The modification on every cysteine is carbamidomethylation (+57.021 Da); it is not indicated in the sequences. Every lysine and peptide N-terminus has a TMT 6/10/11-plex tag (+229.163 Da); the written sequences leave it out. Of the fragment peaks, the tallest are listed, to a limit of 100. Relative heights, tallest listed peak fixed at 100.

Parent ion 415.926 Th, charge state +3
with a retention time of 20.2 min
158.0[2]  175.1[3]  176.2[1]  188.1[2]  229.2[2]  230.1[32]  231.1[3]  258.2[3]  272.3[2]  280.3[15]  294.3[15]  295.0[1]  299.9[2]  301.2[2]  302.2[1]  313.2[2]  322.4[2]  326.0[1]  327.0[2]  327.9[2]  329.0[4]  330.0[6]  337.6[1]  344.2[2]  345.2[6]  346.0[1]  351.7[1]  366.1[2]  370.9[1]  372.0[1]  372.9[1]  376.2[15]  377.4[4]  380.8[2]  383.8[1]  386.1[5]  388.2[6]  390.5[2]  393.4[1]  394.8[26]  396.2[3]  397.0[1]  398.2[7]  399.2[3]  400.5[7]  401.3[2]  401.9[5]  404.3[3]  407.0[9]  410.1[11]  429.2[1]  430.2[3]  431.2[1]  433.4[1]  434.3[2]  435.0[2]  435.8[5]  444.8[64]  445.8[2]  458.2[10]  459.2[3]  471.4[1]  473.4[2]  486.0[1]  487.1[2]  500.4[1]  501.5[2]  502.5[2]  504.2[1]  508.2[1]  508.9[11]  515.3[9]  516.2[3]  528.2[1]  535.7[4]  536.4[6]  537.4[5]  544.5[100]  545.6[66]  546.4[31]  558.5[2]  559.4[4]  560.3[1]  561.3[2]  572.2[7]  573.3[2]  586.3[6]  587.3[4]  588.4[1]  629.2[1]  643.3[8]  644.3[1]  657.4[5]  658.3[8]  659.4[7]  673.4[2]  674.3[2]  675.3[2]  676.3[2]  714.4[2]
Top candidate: VENAARK (confidence 95%)
Modifications: only the fixed ones
Molecular formula: C48[13C]8H98N14[15N]2O15
Calculated monoisotopic mass: 1244.7607 Da
Explained intensity: 16%
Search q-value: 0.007
Protein: Vinculin (Vcl, Q64727)
Residues: 367-373
Taxon: Mus musculus
Peaks accounted for: 376.2 = y1, 394.8 = y5 2+, 458.2 = b2, 572.2 = b3, 643.3 = b4, 714.4 = b5, 435.8 = b6 2+, 515.3 = y2-NH3, 430.2 = a2, 410.1 = precursor-H2O 3+, 377.4 = y1 M+1, 516.2 = y2-NH3 M+1, 573.3 = b3 M+1, 644.3 = b4 M+1

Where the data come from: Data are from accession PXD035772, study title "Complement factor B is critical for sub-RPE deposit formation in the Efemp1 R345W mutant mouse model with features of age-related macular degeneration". The sample material stems from Mus musculus. For digestion, trypsin was used. Fragmentation: CID; instrument: Orbitrap Fusion Lumos. The fragment scans are low resolution (about ±0.5 m/z).